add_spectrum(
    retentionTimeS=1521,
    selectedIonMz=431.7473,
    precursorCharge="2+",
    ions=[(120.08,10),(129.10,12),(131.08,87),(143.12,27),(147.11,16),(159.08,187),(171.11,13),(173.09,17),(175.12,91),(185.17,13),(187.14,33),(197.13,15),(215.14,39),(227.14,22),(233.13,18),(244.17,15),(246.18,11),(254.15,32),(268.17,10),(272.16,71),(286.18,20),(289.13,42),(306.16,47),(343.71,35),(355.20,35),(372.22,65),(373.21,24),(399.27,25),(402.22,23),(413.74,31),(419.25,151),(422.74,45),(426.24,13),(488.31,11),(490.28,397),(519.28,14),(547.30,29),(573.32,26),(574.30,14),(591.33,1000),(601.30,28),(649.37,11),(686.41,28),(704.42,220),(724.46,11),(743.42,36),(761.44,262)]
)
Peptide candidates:
  TGLTALMR [99%]
Elemental formula: C36H67N11O11S
Calculated monoisotopic mass: 861.4742 Da
Mass error: +6.7 ppm
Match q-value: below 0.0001
Measured neutral mass: 861.480 Da
Order not shown by the fragments: none
Fragment annotation: y5 591.33; y4 490.28; y7 761.44; y6 704.42; b2 159.08; y3 419.25; y1 175.12; a2 131.08; b3 272.16; y7-H2O++ 372.22; y2 306.16; prec-H2O++ 422.74; y2-NH3 289.13; internal-LT 215.14; y7-H2O 743.42; y6-H2O++ 343.71; b4-H2O 355.20; internal-LT-CO 187.14; b3-H2O 254.15; y6-H2O 686.41; internal-GL-CO 143.12; y5-H2O 573.32; b4 373.21; y3-NH3 402.22; internal-LTA 286.18; internal-TA 173.09; internal-LT-H2O 197.13; a3 244.17; y5-NH3 574.30; b5-H2O 426.24; internal-GL 171.11; internal-LTA-H2O 268.17

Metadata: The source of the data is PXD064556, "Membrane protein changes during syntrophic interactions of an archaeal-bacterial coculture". Species listed for the study: Nitratidesulfovibrio vulgaris str. Hildenborough and Methanococcus maripaludis S2. Sample conditions: material: whole cells; medium: CCMA medium, anaerobic, 37 °C; time: stationary phase. Cleavage enzyme: trypsin. Fragmentation: HCD; instrument: Orbitrap Exploris 480.